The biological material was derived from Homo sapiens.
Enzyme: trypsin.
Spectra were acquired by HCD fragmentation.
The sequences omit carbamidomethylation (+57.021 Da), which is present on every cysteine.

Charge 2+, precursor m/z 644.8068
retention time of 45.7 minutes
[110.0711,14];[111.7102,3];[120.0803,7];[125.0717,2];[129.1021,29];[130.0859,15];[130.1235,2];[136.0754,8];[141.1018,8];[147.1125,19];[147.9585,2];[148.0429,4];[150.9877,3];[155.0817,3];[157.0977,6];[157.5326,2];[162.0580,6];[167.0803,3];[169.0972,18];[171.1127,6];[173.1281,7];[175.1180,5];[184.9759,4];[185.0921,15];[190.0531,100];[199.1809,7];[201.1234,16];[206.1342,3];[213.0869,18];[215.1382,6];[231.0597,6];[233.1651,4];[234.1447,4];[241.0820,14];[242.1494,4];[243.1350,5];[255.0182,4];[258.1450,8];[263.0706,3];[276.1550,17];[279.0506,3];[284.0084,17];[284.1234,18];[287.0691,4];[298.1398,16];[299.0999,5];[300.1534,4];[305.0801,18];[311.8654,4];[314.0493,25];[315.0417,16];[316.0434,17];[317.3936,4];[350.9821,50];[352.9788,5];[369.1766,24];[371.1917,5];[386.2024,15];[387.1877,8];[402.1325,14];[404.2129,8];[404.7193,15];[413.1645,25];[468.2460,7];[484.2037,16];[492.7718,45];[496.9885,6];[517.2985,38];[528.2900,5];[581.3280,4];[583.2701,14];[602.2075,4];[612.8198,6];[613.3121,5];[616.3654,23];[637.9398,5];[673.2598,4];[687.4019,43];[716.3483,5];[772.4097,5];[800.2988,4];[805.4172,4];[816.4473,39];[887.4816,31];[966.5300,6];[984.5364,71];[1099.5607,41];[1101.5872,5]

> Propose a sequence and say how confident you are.
  [Acetyl]-M[Oxidation]DPAEAVLQEK: almost certain

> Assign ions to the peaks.
129.1021	y(1)-H2O
130.0859	y(1)-NH3
141.1018	internal PA-CO
147.1125	y(1)
162.0580	a(1)
169.0972	internal PA
171.1127	internal AV
185.0921	internal DP-CO
190.0531	b(1)
213.0869	internal DP
241.0820	b(2)-CH4SO
242.1494	internal LQ
258.1450	y(2)-H2O
276.1550	y(2)
284.1234	internal DPA
287.0691	b(2)-H2O
298.1398	internal PAE
300.1534	internal EAV
305.0801	b(2)
369.1766	internal PAEA
371.1917	internal LQE
386.2024	y(3)-H2O
387.1877	y(3)-NH3
402.1325	b(3)
404.2129	y(3)
413.1645	internal DPAE
468.2460	internal PAEAV
492.7718	y(9)²⁺
517.2985	y(4)
581.3280	internal PAEAVL
602.2075	b(5)
616.3654	y(5)
687.4019	y(6)
816.4473	y(7)
887.4816	y(8)
966.5300	y(9)-H2O
984.5364	y(9)
1099.5607	y(10)